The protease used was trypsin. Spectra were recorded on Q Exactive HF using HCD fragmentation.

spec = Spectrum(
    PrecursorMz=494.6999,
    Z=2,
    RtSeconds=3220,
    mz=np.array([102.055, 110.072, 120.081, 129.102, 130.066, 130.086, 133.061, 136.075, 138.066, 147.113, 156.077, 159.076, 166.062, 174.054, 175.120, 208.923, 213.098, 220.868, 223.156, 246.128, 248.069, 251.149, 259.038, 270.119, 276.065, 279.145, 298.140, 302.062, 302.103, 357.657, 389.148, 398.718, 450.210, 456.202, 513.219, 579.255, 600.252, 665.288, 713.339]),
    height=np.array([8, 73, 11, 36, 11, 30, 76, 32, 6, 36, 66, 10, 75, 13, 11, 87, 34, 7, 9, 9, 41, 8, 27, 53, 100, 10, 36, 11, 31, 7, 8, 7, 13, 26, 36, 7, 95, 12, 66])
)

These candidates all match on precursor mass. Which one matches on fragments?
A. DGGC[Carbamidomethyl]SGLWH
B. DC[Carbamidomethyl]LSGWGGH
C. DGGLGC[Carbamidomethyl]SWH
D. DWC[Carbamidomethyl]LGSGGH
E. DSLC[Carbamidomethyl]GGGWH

Result: B, DC[Carbamidomethyl]LSGWGGH.

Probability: 0.99
Ions assigned:
110.072 → imm H
138.066 → y1-H2O
156.077 → y1
213.098 → y2
248.069 → a2
270.119 → y3
276.065 → b2
389.148 → b3
456.202 → y4
513.219 → y5
600.252 → y6
713.339 → y7